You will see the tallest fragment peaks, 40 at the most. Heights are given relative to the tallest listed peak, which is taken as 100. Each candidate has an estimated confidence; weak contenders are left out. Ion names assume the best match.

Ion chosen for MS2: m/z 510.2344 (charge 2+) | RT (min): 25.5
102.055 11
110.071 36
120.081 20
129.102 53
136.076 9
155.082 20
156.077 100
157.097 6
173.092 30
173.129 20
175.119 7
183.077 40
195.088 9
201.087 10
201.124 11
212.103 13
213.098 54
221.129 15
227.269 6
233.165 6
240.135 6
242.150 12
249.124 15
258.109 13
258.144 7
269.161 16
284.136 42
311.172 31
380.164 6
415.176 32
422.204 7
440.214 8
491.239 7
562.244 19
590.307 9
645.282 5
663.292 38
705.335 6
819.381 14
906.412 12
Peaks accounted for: a1 at 102.055 | imm H at 110.071 | imm F at 120.081 | int. GV-CO at 129.102 | y1 at 156.077 | int. GV at 157.097 | a2 at 173.092 | int. VT-CO at 173.129 | b2-H2O at 183.077 | y2-H2O at 195.088 | b2 at 201.087 | int. VT at 201.124 | y2 at 213.098 | int. TF-CO at 221.129 | int. GVT-H2O at 240.135 | int. TF at 249.124 | b3 at 258.109 | int. GVT at 258.144 | y3 at 284.136 | int. TFM at 380.164 | y4 at 415.176 | b5-H2O at 440.214 | y5 at 562.244 | y6-H2O at 645.282 | y6 at 663.292 | y8 at 819.381
ID: EAGVTFMAGH
Probability correct: 99%
PTMs: none
Molecular formula: C44H66N12O14S
Matched intensity: 79%
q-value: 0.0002
Termini: one end was not made by the enzyme
Order not fixed by the main ion series: E1-A2

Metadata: Proteins were proteolysed with trypsin. How were the ions fragmented? By HCD.